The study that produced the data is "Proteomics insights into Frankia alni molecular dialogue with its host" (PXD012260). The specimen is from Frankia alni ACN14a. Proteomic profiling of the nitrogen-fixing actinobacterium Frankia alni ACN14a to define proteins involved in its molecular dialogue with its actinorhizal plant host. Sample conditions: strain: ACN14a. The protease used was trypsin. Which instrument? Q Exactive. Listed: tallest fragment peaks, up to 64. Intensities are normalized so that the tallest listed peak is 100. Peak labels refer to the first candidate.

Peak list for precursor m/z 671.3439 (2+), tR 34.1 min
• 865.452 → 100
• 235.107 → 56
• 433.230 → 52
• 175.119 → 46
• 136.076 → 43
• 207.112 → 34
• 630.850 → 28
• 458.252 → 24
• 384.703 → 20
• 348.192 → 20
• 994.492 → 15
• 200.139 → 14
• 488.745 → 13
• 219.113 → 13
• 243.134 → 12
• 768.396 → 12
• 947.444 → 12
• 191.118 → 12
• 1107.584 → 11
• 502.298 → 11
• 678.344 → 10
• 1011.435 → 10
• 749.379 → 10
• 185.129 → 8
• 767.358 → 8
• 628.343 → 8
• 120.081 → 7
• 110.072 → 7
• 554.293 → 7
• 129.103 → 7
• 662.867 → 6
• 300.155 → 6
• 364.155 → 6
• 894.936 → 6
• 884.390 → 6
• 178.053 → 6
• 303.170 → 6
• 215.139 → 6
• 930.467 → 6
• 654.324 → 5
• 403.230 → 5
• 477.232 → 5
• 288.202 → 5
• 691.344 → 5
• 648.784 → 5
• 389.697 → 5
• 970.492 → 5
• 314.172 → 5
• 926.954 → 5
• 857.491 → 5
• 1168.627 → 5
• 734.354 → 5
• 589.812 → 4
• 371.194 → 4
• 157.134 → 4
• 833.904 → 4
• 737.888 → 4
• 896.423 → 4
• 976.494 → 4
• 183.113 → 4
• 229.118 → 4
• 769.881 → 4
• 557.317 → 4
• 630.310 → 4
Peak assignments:
175.119	y1 +R
403.230	y3 +LD
502.298	y4 +V
768.396	y6 +HE
384.703	y6(2+)
865.452	y7 +P
433.230	y7(2+)
994.492	y8 +E
1107.584	y9 +L
554.293	y9(2+)
589.812	y10(2+) +A
235.107	b2 +YA
348.192	b3 +L
477.232	b4 +E
488.745	y8-18(2+)
207.112	a2
157.134	int AL-28
185.129	int AL
215.139	int LE-28
229.118	int EV
243.134	int LE
314.172	int ALE
691.344	int PHEVLD
110.072	imm. H
136.076	imm. Y
Best candidate: YALEPHEVLDR
ID confidence: high
Modified residues: none
Calculated monoisotopic mass: 1340.6725 Da
Explained intensity: 64%
Backbone bonds with an ion: 8 of 10
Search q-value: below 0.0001
From protein: Thioredoxin domain-containing protein (FRAAL5492, Q0REI5)
Position in protein: 252-262
Protein's organism: Frankia alni
Observed mass: 1340.673 Da
Residues whose order the peaks leave open: H6-E7, L9-D10